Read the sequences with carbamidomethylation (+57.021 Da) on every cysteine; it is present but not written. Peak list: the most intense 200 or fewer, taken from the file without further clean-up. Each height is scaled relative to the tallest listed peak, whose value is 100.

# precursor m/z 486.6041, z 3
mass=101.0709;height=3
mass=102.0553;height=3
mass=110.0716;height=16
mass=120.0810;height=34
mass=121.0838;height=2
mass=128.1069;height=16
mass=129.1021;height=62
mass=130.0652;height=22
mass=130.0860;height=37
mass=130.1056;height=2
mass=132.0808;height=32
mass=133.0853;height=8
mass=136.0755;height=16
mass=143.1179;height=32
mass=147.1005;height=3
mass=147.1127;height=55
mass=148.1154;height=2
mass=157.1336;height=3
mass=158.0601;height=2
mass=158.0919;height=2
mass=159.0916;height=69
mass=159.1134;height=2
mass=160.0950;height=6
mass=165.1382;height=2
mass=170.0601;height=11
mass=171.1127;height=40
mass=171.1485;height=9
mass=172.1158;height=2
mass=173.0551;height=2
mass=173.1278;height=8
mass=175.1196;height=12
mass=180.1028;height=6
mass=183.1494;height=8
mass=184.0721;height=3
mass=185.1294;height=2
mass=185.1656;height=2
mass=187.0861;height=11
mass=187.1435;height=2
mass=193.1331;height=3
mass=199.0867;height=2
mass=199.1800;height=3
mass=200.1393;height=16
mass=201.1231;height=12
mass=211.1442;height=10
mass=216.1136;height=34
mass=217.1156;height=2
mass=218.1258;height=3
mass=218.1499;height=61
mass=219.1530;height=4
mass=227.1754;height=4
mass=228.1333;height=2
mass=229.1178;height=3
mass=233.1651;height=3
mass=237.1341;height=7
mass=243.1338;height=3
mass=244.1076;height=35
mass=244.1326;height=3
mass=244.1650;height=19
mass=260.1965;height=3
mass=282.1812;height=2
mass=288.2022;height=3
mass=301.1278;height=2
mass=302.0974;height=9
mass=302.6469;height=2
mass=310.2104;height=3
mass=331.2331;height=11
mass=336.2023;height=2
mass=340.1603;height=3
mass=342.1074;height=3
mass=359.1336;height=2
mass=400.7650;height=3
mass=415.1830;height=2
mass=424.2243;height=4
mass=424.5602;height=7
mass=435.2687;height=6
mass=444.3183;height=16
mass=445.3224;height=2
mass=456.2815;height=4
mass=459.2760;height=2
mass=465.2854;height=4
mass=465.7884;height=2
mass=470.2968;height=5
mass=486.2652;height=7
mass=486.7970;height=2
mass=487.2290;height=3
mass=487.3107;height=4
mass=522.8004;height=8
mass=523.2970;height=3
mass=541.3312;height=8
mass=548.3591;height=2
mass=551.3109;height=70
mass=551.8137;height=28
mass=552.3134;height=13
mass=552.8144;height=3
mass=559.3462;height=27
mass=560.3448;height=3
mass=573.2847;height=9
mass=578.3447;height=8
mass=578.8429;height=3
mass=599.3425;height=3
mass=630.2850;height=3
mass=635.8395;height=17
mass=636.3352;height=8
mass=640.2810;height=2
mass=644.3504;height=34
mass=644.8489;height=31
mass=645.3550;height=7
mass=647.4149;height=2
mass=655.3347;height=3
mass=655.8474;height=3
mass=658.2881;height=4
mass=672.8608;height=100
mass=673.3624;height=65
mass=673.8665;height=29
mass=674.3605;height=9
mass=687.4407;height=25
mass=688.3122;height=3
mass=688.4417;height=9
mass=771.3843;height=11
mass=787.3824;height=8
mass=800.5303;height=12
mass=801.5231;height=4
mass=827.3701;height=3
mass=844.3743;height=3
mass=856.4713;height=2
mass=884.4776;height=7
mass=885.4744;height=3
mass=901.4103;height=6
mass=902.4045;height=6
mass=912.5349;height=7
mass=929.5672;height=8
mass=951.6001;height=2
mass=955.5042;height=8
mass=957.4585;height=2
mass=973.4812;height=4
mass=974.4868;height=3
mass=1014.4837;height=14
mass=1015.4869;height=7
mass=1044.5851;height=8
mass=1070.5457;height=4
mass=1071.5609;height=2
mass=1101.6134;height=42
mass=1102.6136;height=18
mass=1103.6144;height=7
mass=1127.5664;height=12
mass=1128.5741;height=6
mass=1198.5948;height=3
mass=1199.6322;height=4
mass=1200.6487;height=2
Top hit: LGWGDELKDLIAK (confident)
Modifications: none
Precursor mass error: -1.4 ppm
Bond coverage: 12 of 12
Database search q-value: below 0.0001
Protein: Deacetylase sirtuin-type domain-containing protein (A0A7M7J8K6)
Taxon: Nasonia vitripennis
Observed mass: 1456.790 Da
Residues whose order the peaks leave open: none
Matched peaks: 672.8608 y12^2, 551.3109 y10^2, 159.0916 immonium W, 673.3624 y12^2 M+1, 129.1021 y1-H2O, 218.1499 y2, 147.1127 y1, 1101.6134 y10, 171.1127 b2, 130.0860 y1-NH3, 244.1076 GW internal, 216.1136 GW-CO internal, 644.3504 y11^2, 143.1179 a2, 644.8489 y11^2 M+1, 673.8665 y12^2 M+2, 551.8137 y10^2 M+1, 559.3462 y5, 687.4407 y6, 1102.6136 y10 M+1, 635.8395 y11-NH3^2, 200.1393 y2-H2O, 444.3183 y4, 1014.4837 b9, 552.3134 y10^2 M+2, 800.5303 y7, 1127.5664 b10, 201.1231 y2-NH3, 331.2331 y3, 302.0974 GDE internal, 688.4417 y6 M+1, 541.3312 y5-H2O, 522.8004 y9^2, 929.5672 y8, 636.3352 y11-NH3^2 M+1, 1044.5851 y9, 912.5349 y8-NH3, 645.3550 y11^2 M+2, 1103.6144 y10 M+2, 1015.4869 b9 M+1, 160.0950 immonium W M+1, 1128.5741 b10 M+1, 470.2968 LKDL internal, 456.2815 y8-H2O^2, 658.2881 b6, 219.1530 y2 M+1, 227.1754 LI internal, 465.2854 y8^2, 199.1800 LI-CO internal, 243.1338 EL internal, 523.2970 y9^2 M+1, 102.0553 immonium E, 400.7650 y7^2, 229.1178 DL internal, 560.3448 y5 M+1, 630.2850 a6, 157.1336 IA-CO internal, 552.8144 y10^2 M+3, 217.1156 GW-CO internal M+1, 445.3224 y4 M+1, 130.1056 y1-H2O M+1, 172.1158 b2 M+1, 359.1336 WGD internal, 415.1830 GDEL internal, 465.7884 y8^2 M+1, 185.1294 IA internal, 148.1154 y1 M+1, 173.0551 GD internal, 301.1278 GWG internal

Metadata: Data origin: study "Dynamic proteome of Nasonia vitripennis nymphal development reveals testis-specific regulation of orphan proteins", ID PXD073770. Sample source (organism): Nasonia vitripennis. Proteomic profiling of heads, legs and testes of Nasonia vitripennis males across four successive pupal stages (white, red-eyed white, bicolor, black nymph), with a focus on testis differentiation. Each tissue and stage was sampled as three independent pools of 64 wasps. Cleaved with trypsin. Mass spectrometer: Q Exactive HF.